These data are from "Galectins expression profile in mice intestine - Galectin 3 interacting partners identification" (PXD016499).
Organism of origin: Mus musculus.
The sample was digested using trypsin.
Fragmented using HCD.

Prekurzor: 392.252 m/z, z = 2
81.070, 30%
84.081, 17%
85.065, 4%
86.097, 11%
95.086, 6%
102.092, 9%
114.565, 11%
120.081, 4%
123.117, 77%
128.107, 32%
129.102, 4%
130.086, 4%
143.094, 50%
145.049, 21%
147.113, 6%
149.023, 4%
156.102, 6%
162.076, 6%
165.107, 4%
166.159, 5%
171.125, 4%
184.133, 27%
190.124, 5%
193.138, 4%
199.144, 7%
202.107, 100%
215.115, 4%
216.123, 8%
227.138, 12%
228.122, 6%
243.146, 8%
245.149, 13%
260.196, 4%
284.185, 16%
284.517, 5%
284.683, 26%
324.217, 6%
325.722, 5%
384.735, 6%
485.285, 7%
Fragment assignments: {"y1 +K": 147.11, "y2 +L": 260.20, "b1 +[+42.0106]-L": 156.10, "b2 +A": 227.14, "y1-H2O": 129.10, "y1-NH3": 130.09, "a1": 128.11, "a2": 199.14, "K-NH3 immonium": 84.08, "L/I immonium": 86.10}
Putative IDs:
* [+42.0106]-LASPLLK	tentative, 40%
Neutral mass: 782.489 Da